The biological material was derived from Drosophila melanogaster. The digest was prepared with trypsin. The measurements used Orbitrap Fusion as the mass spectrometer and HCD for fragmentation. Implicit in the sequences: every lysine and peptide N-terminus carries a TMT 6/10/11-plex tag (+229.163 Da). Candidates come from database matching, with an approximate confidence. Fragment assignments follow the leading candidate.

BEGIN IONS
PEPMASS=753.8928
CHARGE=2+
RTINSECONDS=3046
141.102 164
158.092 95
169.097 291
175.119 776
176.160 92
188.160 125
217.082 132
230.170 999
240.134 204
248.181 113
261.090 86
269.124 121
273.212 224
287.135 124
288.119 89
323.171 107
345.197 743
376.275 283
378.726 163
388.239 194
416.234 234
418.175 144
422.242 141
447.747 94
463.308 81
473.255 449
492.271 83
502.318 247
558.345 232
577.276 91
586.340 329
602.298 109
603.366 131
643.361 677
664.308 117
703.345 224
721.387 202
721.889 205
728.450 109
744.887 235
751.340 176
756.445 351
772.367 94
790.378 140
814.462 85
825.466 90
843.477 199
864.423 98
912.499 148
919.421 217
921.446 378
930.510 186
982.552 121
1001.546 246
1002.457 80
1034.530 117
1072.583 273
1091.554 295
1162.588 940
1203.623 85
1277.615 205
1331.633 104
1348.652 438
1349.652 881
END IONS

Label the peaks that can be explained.
175.119 → y1
577.276 → y5
664.308 → y6
751.340 → y7
864.423 → y8
921.446 → y9
1034.530 → y10
1091.554 → y11
1162.588 → y12
345.197 → b1
416.234 → b2
473.255 → b3
586.340 → b4
643.361 → b5
756.445 → b6
843.477 → b7
930.510 → b8
1001.546 → b9
1072.583 → b10
1203.623 → b11
158.092 → y1-NH3
287.135 → y2-NH3
418.175 → y3-NH3
825.466 → b7-H2O
912.499 → b8-H2O
388.239 → a2
558.345 → a4
728.450 → a6
744.887 → p-H2O^2
261.090 → int(ME)
230.170 → tag ion

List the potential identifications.
1) DAGLGLSSAAMER (confidence 99%)

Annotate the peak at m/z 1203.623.
The peak at m/z 1203.623 is b11: the first 11 residues (DAGLGLSSAAM), charge 1+.

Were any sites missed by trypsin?
Count: 0.

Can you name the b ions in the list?
b1, b2, b3, b4, b5, b6, b7, b8, b9, b10 and b11.